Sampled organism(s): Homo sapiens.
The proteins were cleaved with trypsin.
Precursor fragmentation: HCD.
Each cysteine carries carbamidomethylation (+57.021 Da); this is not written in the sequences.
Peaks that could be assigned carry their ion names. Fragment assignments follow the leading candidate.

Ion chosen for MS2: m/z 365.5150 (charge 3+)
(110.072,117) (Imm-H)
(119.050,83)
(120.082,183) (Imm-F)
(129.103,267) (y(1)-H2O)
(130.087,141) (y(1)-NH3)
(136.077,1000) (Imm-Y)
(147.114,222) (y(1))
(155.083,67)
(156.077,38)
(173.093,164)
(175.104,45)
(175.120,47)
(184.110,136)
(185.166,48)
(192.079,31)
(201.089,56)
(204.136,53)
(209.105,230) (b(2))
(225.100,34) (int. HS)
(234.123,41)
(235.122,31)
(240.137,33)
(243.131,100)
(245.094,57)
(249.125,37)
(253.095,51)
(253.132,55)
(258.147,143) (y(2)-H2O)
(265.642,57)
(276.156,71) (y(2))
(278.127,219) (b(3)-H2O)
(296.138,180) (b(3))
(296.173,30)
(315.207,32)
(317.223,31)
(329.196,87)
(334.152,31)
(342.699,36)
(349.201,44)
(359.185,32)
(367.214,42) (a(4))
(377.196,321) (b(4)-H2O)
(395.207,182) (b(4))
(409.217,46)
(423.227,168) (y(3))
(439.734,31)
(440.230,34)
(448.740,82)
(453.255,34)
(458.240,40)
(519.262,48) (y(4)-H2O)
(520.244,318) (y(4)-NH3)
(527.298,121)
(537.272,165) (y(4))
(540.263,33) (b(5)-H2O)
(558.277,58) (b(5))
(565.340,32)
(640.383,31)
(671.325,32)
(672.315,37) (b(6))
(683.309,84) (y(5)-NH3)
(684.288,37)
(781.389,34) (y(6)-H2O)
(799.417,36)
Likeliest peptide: AHSVYNFEK
Confidence: 99%
PTMs: none | Chemical formula: C50H71N13O15 | Source protein: Origin recognition complex subunit 4 (ORC4, O43929) | Residues: 361-369 | Order not shown by the fragments: A1-H2